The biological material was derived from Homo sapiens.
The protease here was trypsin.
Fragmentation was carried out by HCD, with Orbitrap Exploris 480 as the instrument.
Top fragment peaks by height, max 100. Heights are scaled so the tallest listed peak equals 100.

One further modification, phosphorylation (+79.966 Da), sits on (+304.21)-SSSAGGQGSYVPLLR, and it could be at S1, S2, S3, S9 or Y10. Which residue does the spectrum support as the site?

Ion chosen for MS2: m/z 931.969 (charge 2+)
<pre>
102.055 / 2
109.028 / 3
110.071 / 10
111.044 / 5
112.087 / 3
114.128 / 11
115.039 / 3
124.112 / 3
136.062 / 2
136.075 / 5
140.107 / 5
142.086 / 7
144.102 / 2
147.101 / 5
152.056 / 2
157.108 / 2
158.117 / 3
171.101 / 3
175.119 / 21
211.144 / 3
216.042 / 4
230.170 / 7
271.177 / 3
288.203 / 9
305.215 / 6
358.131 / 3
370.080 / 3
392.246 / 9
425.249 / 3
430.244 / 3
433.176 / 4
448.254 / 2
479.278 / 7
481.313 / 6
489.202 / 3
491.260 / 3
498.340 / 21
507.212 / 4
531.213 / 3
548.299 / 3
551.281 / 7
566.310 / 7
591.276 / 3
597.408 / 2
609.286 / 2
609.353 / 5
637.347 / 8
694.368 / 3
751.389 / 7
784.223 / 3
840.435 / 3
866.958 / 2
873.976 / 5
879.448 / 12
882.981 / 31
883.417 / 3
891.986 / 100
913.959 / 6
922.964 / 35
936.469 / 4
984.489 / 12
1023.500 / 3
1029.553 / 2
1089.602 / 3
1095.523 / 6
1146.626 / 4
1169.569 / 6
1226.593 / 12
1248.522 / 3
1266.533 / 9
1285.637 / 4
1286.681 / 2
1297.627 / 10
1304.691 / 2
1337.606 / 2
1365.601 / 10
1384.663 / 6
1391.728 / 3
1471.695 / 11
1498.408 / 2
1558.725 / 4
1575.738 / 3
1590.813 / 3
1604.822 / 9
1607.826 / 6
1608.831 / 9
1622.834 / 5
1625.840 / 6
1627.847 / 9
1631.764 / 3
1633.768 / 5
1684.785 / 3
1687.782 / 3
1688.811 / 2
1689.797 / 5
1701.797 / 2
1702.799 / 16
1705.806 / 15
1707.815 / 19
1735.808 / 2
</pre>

Supporting ion data: y6+ at 840.435 and b9+ at 1023.500. Fit: Y10, not S9. Localization to Y10 is in line with b7+ at 879.448, y8+ at 984.489 and y11+ at 1226.593; localization to S3 is not. b7+ at 879.448, y8+ at 984.489 and y11+ at 1226.593 will fit Y10 but will not fit S2. With the modification at Y10, the peptide reads (+304.21)-SSSAGGQGSY(+79.97)VPLLR.

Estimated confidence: near certain
Assignments:
175.119  y1+ +R
288.203  y2+ +L
498.340  y4+ +PL
597.408  y5+ +V
840.435  y6+ +Y(+79.97)
984.489  y8+ +GS
1169.569  y10+ +GQ
1226.593  y11+ +G
1297.627  y12+ +A
1384.663  y13+ +S
1471.695  y14+ +S
392.246  b1+ +(+304.21)-S
479.278  b2+ +S
566.310  b3+ +S
637.347  b4+ +A
694.368  b5+ +G
751.389  b6+ +G
879.448  b7+ +Q
936.469  b8+ +G
1023.500  b9+ +S
1266.533  b10+ +Y(+79.97)
1365.601  b11+ +V
1575.738  b13+ +PL
1688.811  b14+ +L
157.108  y1-H2O+
271.177  y2-NH3+
481.313  y4-NH3+
1095.523  y9-NH3+
548.299  b3-H2O+
1248.522  b10-H2O+
609.353  a4+
1337.606  a11+
882.981  precursor-H3PO4++
922.964  precursor-H2O++
211.144  int PL
112.087  Imm-R-NH3
136.075  Imm-Y
216.042  Imm-Y(ph)
305.215  whole tag